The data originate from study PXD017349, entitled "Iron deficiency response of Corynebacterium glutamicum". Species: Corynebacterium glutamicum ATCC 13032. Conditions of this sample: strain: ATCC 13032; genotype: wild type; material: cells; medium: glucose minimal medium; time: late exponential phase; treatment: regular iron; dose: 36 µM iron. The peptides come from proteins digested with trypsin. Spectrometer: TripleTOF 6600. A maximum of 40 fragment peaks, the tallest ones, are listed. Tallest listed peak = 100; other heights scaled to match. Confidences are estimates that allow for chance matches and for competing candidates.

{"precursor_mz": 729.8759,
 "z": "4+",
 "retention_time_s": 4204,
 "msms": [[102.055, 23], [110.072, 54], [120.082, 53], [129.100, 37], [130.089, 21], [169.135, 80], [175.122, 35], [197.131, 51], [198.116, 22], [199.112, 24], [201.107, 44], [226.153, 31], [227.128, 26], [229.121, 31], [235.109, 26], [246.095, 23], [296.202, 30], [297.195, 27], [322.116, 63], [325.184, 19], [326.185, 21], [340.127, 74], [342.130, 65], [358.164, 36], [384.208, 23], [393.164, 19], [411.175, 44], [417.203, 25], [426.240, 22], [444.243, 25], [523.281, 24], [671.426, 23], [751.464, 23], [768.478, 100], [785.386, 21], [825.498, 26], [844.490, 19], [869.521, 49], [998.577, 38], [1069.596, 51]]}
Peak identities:
102.055: immonium E
110.072: immonium H
120.082: immonium F
169.135: internal PV-CO
175.122: y1
197.131: internal PV
229.121: internal VE
297.195: internal APK
322.116: b3-H2O
326.185: y3-NH3
340.127: b3
342.130: internal PED
358.164: internal VEE
426.240: y4-H2O
671.426: y6
751.464: y7-NH3
768.478: y7
869.521: y8
998.577: y9
1069.596: y10
Top candidate: SDHAPKPEDFAPVVEEVAETPVKTPAR
P(correct): 90%
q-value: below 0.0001 | Protein match: Ribonuclease E (Cgl2364, Q8NN49) | Organism: Corynebacterium glutamicum